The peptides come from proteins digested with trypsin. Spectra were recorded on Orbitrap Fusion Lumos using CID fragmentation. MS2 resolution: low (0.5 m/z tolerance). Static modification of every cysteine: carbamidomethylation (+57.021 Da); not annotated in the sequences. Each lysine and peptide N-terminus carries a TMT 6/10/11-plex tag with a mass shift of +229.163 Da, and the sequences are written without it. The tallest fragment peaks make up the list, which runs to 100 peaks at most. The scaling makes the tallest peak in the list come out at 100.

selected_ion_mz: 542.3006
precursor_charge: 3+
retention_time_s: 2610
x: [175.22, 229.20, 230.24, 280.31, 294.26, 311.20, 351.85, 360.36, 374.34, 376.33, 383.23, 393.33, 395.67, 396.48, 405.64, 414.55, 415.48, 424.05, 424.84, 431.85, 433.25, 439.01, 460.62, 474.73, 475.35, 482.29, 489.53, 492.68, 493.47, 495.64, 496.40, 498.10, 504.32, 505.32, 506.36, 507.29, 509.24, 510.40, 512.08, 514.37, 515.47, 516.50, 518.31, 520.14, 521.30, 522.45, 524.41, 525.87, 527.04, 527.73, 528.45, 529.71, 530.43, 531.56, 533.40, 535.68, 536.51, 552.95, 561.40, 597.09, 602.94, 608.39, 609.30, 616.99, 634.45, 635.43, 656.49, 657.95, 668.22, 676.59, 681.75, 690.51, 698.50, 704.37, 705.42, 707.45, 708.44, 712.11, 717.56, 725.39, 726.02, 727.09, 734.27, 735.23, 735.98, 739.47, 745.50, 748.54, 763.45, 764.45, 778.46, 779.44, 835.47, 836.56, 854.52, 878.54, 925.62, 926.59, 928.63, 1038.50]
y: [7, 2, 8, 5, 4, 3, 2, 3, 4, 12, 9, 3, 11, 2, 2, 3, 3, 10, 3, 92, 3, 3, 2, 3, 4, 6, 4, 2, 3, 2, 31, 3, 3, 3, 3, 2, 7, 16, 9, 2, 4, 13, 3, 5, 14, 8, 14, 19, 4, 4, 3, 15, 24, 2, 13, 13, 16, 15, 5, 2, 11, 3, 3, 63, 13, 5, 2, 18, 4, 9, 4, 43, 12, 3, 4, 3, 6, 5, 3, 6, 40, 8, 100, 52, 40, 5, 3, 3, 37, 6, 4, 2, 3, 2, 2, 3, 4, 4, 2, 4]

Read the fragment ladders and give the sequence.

The precursor at m/z 542.3006 with charge 3+ has a neutral mass of 1623.880 Da.

Series: y; read from: C-terminus; start: water plus a proton (19.018):
y1 175.22: +156.20 = R
y3 393.33: +218.11 = a gap that fits A + F, or A + M(+15.99), or M + S (order open)
y4 521.30: +127.97 = Q
y5 634.45: +113.15 = L/I
y6 763.45: +129.00 = E
y7 878.54: +115.09 = D
y8 1038.50: +159.96 = C(+57.02)
What is left from the last y ion to MH+: 586.39 = K(+229.16) with the terminal +229.16

So far the sequence reads KCDELQ{218.11}R, with masses in place of the unread parts. I and L are not distinguished.

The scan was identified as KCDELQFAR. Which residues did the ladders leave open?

218.11 Da is FA, whose residues add up to 218.106.
Whole peptide: calculated 1623.881 Da, measured 1623.880.

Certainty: 99%
Peaks accounted for:
175.22	y_1
376.33	y_3-NH3
393.33	y_3
431.85	b_3 2+
496.40	b_4 2+
521.30	y_4
536.51	parent-H2O 3+
552.95	b_5 2+
616.99	b_6 2+
634.45	y_5
635.43	y_5 M+1
690.51	b_7 2+
726.02	b_8 2+
763.45	y_6
764.45	y_6 M+1
878.54	y_7
1038.50	y_8